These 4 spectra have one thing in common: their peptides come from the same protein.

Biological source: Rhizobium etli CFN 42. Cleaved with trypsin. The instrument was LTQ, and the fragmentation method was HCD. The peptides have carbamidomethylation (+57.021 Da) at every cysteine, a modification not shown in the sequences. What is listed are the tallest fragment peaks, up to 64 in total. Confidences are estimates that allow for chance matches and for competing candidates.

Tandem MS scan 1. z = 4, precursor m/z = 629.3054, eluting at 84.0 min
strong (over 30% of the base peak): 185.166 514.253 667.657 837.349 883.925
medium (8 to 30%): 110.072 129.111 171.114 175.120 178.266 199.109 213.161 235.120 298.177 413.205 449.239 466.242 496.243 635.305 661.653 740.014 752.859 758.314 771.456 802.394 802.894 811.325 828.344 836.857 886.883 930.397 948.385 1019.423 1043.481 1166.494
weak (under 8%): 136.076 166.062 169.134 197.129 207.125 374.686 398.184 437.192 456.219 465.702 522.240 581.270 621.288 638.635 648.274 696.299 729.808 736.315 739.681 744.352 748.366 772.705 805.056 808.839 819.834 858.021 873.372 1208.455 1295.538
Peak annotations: 110.072 = immonium H; 136.076 = immonium Y; 171.114 = a2+; 175.120 = y1+; 199.109 = b2+; 298.177 = b3+; 374.686 = b7++; 398.184 = int(PHY); 413.205 = int(PVTD); 437.192 = y7++; 449.239 = y3+; 456.219 = b8++; 465.702 = y8++; 496.243 = b5-H2O+; 514.253 = b5+; 522.240 = y9++; 621.288 = y5+; 635.305 = y17+++; 667.657 = y18+++; 736.315 = y6+; 739.681 = y20+++; 740.014 = y20+++ iso1; 744.352 = y14-NH3++; 748.366 = b7+; 752.859 = y14++; 772.705 = y21+++; 802.394 = y15++; 802.894 = y15++ iso1; 805.056 = y22+++; 873.372 = y7+; 883.925 = y16++; 930.397 = y8+; 1043.481 = y9+
Likeliest peptide: TPVTDPHYVGSFAVLGHDGDHHR
How sure: 0.99
Next best: nothing close

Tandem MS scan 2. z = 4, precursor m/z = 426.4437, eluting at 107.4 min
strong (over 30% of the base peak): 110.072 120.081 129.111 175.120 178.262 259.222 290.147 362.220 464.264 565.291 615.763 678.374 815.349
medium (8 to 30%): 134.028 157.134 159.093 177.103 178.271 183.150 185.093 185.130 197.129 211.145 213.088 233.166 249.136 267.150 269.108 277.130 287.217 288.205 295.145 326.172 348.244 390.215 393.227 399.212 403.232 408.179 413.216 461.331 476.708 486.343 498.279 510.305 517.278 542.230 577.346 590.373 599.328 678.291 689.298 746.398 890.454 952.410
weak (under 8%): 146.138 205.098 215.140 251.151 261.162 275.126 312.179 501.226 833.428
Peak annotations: 110.072 = immonium H; 120.081 = immonium F; 175.120 = y1+; 185.093 = a2+; 213.088 = b2+; 290.147 = y2+; 326.172 = b3+; 403.232 = y3+; 408.179 = y6++; 476.708 = y7++; 542.230 = y8++; 615.763 = y9++; 678.291 = y5+; 689.298 = y10++; 815.349 = y6+; 952.410 = y7+
Likeliest peptide: DPIFFMHHCN(deam)IDR
How sure: 0.98
Next best: nothing close

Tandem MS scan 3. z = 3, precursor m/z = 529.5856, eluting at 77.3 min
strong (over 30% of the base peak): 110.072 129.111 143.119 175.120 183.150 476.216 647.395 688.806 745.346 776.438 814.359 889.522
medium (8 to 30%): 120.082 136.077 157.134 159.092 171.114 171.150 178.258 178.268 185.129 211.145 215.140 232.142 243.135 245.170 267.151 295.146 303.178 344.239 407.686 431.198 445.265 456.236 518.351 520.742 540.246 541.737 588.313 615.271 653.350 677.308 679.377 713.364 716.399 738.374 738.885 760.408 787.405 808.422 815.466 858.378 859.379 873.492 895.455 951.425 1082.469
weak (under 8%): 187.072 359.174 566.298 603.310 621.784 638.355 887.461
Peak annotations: 110.072 = immonium H; 120.082 = immonium F; 175.120 = y1+; 183.150 = a2+; 211.145 = b2+; 267.151 = int(FF-CO); 295.146 = int(FF); 407.686 = y6++; 476.216 = y7++; 541.737 = y8++; 615.271 = y9++; 677.308 = y5+; 688.806 = y10++; 745.346 = y11++; 814.359 = y6+; 951.425 = y7+; 1082.469 = y8+
Likeliest peptide: PIFFMHHCNIDR
How sure: 0.99
Next best: nothing close

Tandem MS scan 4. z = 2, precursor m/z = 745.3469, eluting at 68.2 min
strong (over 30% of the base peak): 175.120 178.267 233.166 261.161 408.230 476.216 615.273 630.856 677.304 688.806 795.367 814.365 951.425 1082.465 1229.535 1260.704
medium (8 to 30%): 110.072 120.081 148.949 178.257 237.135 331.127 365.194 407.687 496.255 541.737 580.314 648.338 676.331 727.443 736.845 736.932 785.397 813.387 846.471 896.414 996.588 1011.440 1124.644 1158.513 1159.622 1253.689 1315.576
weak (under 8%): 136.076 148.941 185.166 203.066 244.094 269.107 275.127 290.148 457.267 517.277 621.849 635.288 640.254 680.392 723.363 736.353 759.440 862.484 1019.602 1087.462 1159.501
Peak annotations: 110.072 = immonium H; 120.081 = immonium F; 175.120 = y1+; 233.166 = a2+; 261.161 = b2+; 269.107 = int(MH); 275.127 = int(HH); 290.148 = y2+; 407.687 = y6++; 408.230 = b3+; 476.216 = y7++; 517.277 = y4+; 541.737 = y8++; 615.273 = y9++; 648.338 = a5+; 676.331 = b5+; 677.304 = y5+; 688.806 = y10++; 785.397 = a6+; 813.387 = b6+; 814.365 = y6+; 951.425 = y7+; 1082.465 = y8+; 1087.462 = b8+; 1229.535 = y9+; 1315.576 = b10+
Likeliest peptide: IFFMHHCNIDR
How sure: 0.99
Next best: nothing close

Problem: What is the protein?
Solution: Monophenol monooxygenase protein (RHE_PD00076, Q8KIL0).

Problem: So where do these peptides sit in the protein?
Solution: DPIFFMHHCNIDR (341-353), PIFFMHHCNIDR (342-353), IFFMHHCNIDR (343-353), TPVTDPHYVGSFAVLGHDGDHHR (531-553).

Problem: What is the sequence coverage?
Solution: Coverage: 36 of 609 residues, 6%.